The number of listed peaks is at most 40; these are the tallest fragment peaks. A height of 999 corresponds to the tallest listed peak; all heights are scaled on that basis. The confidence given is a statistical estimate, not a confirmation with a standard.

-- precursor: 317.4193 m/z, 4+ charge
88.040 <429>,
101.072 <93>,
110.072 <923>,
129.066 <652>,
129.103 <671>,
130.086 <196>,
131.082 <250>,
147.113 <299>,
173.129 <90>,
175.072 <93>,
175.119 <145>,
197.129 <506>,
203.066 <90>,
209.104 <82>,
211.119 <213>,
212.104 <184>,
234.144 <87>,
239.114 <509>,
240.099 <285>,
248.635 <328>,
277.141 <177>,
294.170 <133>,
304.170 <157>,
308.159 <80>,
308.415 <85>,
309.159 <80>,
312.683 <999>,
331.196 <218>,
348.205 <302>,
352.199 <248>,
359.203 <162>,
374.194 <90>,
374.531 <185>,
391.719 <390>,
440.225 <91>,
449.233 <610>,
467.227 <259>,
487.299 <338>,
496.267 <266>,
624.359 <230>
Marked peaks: 147.11 (y_1 +K); 234.14 (y_2 +S); 331.20 (y_3 +P); 487.30 (y_4 +R); 624.36 (y_5 +H); 312.68 (y_5 2+); 348.21 (y_6 2+ +A); 391.72 (y_7 2+ +S); 449.23 (y_8 2+ +D); 374.19 (b_10 3+); 129.10 (y_1-H2O); 130.09 (y_1-NH3); 304.17 (y_5-NH3 2+); 440.23 (y_8-H2O 2+); 239.11 (b_2-H2O); 240.10 (b_2-NH3); 352.20 (b_3-H2O); 467.23 (b_4-H2O); 101.07 (a_1); 175.07 (int DS-CO); 203.07 (int DS); 209.10 (int AH); 294.17 (int HR); 88.04 (immonium D); 110.07 (immonium H)
First choice: QQLDSAHRPSK
Posterior probability: 99%
Other contenders: none
Formula: C52H87N19O18
Error: +0.4 ppm
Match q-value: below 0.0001
From protein: Reticulophagy regulator 1 (Retreg1, Q8VE91)
Position in protein: 361-371
Species: Mus musculus
Neutral mass: 1265.648 Da
Order not fixed by the main ion series: Q1-L3

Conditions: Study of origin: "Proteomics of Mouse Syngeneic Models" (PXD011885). The sample material stems from Mus musculus. Sample conditions: strain: RENCA; tumor type: renal cancer; extract: membrane-enriched fraction. The digest was prepared with trypsin. Instrument used: Q Exactive. Fragmentation used: HCD.